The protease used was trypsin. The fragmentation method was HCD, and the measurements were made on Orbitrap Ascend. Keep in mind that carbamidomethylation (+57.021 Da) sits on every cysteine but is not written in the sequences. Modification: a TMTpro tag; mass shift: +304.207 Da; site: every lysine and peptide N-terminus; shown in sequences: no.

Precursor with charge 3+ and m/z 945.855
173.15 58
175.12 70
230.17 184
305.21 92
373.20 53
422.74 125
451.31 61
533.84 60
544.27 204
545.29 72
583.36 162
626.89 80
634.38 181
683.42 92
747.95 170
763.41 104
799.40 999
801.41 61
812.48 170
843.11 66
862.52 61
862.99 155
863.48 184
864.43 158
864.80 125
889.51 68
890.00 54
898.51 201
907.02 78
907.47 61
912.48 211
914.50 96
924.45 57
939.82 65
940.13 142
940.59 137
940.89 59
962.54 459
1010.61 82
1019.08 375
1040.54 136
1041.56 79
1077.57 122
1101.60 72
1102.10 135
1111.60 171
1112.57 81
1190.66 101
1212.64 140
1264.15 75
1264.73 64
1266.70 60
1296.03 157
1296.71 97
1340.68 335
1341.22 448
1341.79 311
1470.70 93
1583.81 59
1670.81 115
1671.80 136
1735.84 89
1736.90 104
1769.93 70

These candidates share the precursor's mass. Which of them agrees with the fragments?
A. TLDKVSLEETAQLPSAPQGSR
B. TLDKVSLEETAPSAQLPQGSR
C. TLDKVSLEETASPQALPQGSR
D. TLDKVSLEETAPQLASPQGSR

A - TLDKVSLEETAQLPSAPQGSR. The counts of b and y ions that match are 22 for A, 18 for B, 18 for C and 18 for D.

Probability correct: 99%
Peaks accounted for: y(1) 175.12, tag ion 305.21, b(4) 2+ 533.84, y(5) 544.27, b(5) 2+ 583.36, b(6) 2+ 626.89, b(3) 634.38, b(7) 2+ 683.42, b(8) 2+ 747.95, y(8) 799.40, b(9) 2+ 812.48, b(10) 2+ 862.99, b(11)-H2O 2+ 889.51, b(11)-NH3 2+ 890.00, b(11) 2+ 898.51, y(9) 912.48, b(12) 2+ 962.54, b(13) 2+ 1019.08, y(10) 1040.54, y(18) 2+ 1101.60, b(15)-H2O 2+ 1102.10, y(11) 1111.60, y(12) 1212.64, y(14) 1470.70, y(15) 1583.81, y(16) 1670.81, y(16) iso1 1671.80, y(17) 1769.93